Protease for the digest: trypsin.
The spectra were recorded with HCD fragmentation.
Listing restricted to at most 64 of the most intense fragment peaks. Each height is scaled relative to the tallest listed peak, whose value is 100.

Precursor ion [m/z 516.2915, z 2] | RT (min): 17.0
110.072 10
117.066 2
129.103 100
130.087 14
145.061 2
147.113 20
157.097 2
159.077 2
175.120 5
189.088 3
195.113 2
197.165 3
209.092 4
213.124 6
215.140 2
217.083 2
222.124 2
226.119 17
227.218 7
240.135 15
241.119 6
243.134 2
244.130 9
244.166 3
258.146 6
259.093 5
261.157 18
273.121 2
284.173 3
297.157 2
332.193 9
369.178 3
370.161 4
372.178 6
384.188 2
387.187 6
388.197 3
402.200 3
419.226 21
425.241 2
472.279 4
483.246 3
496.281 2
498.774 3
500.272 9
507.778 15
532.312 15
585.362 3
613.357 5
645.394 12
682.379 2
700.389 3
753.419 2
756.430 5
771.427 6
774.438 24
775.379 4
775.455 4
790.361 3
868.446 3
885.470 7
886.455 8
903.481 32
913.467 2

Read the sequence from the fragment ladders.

The precursor ion (m/z 516.2915, charge 2+) has a neutral mass of 1030.568 Da.

Reading the y ions from the C-terminus, with water plus a proton (19.018) as the start:
y1 147.113: +128.095 = K
y2 261.157: +114.044 = N
y3 332.193: +71.036 = A
y4 419.226: +87.033 = S
y5 532.312: +113.086 = L/I
y6 645.394: +113.082 = L/I
y7 774.438: +129.044 = E
y8 903.481: +129.043 = E
Final y -> MH+: 128.09 = K

Reading from the N-terminal end, the b series starts at a proton (1.007):
b2 258.146: +257.139 = a gap (could be E + K, or R + T, in either order)
b3 387.187: +129.041 = E
b4 500.272: +113.085 = L/I
b5 613.357: +113.085 = L/I
b6 700.389: +87.032 = S
b7 771.427: +71.038 = A
b8 885.470: +114.043 = N
Step from the final b ion to the whole peptide (MH+ - H2O): 128.10 = K

The match is the peptide KEEILSANK. Its calculated mass is 1030.566 Da. Telling L from I takes more than these masses.

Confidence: 0.99
Labelled peaks:
  129.103 y1-H2O+
  903.481 y8+
  774.438 y7+
  419.226 y4+
  147.113 y1+
  261.157 y2+
  507.778 parent-NH3++
  532.312 y5+
  240.135 b2-H2O+
  130.087 y1-NH3+
  645.394 y6+
  500.272 b4+
  244.130 y2-NH3+
  332.193 y3+
  886.455 y8-NH3+
  885.470 b8+
  258.146 b2+
  387.187 b3+
  771.427 b7+
  241.119 b2-NH3+
  372.178 internal EEI
  259.093 internal EE
  756.430 y7-H2O+
  613.357 b5+
  370.161 b3-NH3+
  472.279 a4+
  483.246 b4-NH3+
  585.362 a5+
  369.178 b3-H2O+
  700.389 b6+
  402.200 y4-NH3+
  868.446 b8-NH3+
  753.419 b7-H2O+
  273.121 internal SAN
  243.134 internal EI
  215.140 internal EI-CO
  159.077 internal SA
  682.379 b6-H2O+